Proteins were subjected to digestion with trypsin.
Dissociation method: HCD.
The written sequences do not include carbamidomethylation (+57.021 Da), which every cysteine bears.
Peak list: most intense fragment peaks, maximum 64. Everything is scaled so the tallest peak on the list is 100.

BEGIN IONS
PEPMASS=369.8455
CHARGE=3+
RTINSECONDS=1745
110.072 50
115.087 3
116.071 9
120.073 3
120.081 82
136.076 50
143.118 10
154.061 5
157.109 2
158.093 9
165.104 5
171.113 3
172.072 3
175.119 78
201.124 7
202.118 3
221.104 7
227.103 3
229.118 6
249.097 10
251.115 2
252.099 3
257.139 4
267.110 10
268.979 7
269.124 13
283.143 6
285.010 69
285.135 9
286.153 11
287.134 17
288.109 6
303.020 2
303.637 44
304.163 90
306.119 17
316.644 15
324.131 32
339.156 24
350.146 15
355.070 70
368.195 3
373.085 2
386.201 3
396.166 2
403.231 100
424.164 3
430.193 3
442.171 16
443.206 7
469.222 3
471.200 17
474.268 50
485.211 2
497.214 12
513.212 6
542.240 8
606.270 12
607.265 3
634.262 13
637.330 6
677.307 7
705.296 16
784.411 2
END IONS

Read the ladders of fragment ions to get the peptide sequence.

The precursor sits at m/z 369.8455 with charge 3+, so the neutral mass is 1106.515 Da.

From the C-terminus, the y series, with water plus one proton (19.018) as its origin:
y1 175.119: +156.101 = R
y2 304.163: +129.044 = E
y3 403.231: +99.068 = V
y4 474.268: +71.037 = A
y5 637.330: +163.062 = Y
How far from the last y ion to MH+? 470.19 = a gap (residues unknown)

b ions read from the N-terminal end; the starting point is a proton (1.007):
b ion 324.131: +323.124 = tentatively H + W, order unknown
b ion 471.200: +147.069 = F
b ion 634.262: +163.062 = Y
b ion 705.296: +71.034 = A
Gap between the last b ion and the whole peptide (MH+, less water): 384.22 = a gap (residues unknown)

Putting the steps together: {323.124}FYAVER. This is not a full sequence.

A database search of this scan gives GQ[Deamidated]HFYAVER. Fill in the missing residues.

323.124 = GQ[Deamidated]H (calculated 323.123)
The peptide's calculated mass is 1106.515 Da.

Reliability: 0.99
Fragment ions:
110.072: H immonium
120.081: F immonium
136.076: Y immonium
143.118: int. AV-CO
157.109: y(1)-H2O
158.093: y(1)-NH3
171.113: int. AV
175.119: y(1)
201.124: int. VE-CO
202.118: y(3)^2+
229.118: int. VE
257.139: int. HF-CO
267.110: int. Q[Deamidated]H
285.135: int. HF
286.153: y(2)-H2O
287.134: y(2)-NH3
304.163: y(2)
306.119: b(3)-H2O
324.131: b(3)
386.201: y(3)-NH3
403.231: y(3)
443.206: a(4)
471.200: b(4)
474.268: y(4)
606.270: a(5)
634.262: b(5)
637.330: y(5)
677.307: a(6)
705.296: b(6)